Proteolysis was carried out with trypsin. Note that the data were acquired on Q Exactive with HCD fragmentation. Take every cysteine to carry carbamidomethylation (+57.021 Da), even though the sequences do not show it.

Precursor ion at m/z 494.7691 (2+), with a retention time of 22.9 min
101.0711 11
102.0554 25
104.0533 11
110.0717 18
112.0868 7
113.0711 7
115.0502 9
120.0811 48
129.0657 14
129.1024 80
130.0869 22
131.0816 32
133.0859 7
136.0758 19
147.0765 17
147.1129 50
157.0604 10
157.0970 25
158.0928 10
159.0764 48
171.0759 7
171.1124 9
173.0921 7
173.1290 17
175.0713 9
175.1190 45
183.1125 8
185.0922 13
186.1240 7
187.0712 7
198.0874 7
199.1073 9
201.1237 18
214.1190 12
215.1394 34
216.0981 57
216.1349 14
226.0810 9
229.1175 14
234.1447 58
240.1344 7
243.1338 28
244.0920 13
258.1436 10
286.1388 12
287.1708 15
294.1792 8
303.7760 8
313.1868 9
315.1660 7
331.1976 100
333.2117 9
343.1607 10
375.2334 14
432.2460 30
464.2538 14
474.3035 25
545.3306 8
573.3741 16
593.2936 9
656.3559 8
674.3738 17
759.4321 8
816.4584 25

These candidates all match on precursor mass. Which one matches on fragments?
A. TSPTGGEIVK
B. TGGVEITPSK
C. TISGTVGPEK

Which one? B, TGGVEITPSK. Looking at matched b and y ions, we get 3 for A, 9 for B and 2 for C.

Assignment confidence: confident, 99%
Matched peaks: y1 147.1129 | y2 234.1447 | y3 331.1976 | y4 432.2460 | y5 545.3306 | y6 674.3738 | b2 159.0764 | b3 216.0981 | b4 315.1660 | y1-H2O 129.1024 | y1-NH3 130.0869 | y2-H2O 216.1349 | y3-H2O 313.1868 | y6-H2O 656.3559 | b3-H2O 198.0874 | a2 131.0816 | a4 287.1708 | int. GGV 214.1190 | int. GVE 286.1388 | int. GGVE 343.1607 | E immonium 102.0554